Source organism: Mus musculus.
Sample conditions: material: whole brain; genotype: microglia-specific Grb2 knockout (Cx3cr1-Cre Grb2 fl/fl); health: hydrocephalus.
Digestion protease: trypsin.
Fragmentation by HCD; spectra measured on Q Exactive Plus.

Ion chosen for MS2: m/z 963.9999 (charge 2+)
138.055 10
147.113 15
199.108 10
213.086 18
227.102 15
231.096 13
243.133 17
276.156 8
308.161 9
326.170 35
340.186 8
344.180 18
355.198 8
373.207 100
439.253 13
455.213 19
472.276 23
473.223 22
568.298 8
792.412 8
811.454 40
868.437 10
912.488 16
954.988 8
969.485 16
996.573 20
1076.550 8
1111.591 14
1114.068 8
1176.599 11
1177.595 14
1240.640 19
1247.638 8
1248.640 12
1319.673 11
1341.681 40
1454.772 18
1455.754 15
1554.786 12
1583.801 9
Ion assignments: 373.207 [y3], 811.454 [y7], 1341.681 [y12], 326.170 [b3-H2O], 472.276 [y4], 473.223 [b4], 996.573 [y9], 455.213 [b4-H2O], 1240.640 [y11], 344.180 [b3], 213.086 [b2-H2O], 1454.772 [y13], 243.133 [internal IE], 147.113 [y1], 227.102 [internal PE], 1111.591 [y10], 439.253 [internal PLEV], 231.096 [b2], 1554.786 [b14], 199.108 [internal PE-CO], 1583.801 [y14], 792.412 [y14++], 276.156 [y2], 355.198 [y3-H2O], 568.298 [b5-H2O], 954.988 [p-H2O++], 340.186 [internal PLE]
ID: ETIELTEDGKPLEVPEK, probability 99%
PTMs: none | Formula: C84H139N19O32 | Calculated mass: 1925.9834 Da | Precursor mass error: +1.0 ppm | Share of listed intensity explained: 78% | Bond coverage: 12 of 16 | Taxon: Mus musculus | Measured neutral mass: 1925.985 Da | Order not shown by the fragments: E1-T2, G9-K10, P11-E13